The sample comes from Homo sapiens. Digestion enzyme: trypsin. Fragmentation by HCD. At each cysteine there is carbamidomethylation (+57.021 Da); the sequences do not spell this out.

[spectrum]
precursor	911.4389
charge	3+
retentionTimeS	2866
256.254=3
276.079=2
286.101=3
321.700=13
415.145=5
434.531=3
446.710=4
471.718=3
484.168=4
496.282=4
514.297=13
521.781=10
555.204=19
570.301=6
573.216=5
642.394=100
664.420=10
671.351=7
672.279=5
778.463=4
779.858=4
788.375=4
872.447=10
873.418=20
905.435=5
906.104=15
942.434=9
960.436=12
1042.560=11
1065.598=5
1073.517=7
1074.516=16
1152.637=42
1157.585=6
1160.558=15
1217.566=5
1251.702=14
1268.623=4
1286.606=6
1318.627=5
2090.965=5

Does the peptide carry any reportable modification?
Modified: yes (deamidation on N8).

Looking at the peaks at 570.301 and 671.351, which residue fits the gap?
That is a gap of 101.050, so it matches threonine (T) (residue mass 101.048).

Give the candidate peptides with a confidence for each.
* DARQVTSN[+0.9840]SLSGTQEDGLDDPRLEK	0.99

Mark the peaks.
321.700 = y5(2+); 471.718 = b9-H2O(2+); 521.781 = y9(2+); 570.301 = b5; 642.394 = y5; 671.351 = b6; 779.858 = b15-NH3(2+); 788.375 = b15(2+); 872.447 = y7; 873.418 = b8; 905.435 = precursor-H2O(3+); 942.434 = b9-H2O; 960.436 = b9; 1042.560 = y9; 1073.517 = b10; 1157.585 = y10; 1160.558 = b11; 1217.566 = b12; 1268.623 = y11-H2O; 1286.606 = y11; 1318.627 = b13

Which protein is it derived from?
Alpha-2-macroglobulin receptor-associated protein (LRPAP1, P30533), residues 129 to 153.

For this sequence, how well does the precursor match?
The theoretical value, m/z 911.4372, yields a relative error of +1.9 ppm.